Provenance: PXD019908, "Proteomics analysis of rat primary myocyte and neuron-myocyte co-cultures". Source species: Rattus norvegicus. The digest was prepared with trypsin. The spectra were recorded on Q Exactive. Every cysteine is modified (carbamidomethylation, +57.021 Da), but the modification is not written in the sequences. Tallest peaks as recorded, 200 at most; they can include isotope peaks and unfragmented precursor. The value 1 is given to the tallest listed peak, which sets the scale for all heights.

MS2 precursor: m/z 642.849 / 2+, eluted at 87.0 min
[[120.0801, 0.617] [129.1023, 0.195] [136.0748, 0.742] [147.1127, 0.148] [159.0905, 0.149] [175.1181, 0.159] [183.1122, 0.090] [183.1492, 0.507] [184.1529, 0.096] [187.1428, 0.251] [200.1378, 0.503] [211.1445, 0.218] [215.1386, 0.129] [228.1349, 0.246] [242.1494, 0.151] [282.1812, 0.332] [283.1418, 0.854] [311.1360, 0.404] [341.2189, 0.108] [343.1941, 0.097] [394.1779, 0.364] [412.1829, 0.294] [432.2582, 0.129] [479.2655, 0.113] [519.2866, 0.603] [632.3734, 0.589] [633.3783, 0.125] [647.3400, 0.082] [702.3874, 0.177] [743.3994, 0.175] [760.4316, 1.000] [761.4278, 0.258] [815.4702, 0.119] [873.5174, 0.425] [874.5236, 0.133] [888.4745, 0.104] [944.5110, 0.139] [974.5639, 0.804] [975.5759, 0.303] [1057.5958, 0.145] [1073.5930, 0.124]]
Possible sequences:
1. FYTIQISSLGR	firm, 99%
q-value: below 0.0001 | Protein match: Alpha-galactosidase (Gla, A0ABK0LNX9) | Residues: 366-376 | Species: Rattus norvegicus | Residues the ladder does not order: F1-Y2, S8-G10
Fragment matches:
120.0801 → immonium F
136.0748 → immonium Y
175.1181 → y(1)
187.1428 → int. TI-CO
215.1386 → int. TI
242.1494 → int. IQ
283.1418 → a(2)
311.1360 → b(2)
394.1779 → b(3)-H2O
412.1829 → b(3)
432.2582 → y(4)
479.2655 → y(9)-NH3^2
519.2866 → y(5)
632.3734 → y(6)
633.3783 → y(6)+i
743.3994 → y(7)-NH3
760.4316 → y(7)
873.5174 → y(8)
874.5236 → y(8)+i
974.5639 → y(9)
975.5759 → y(9)+i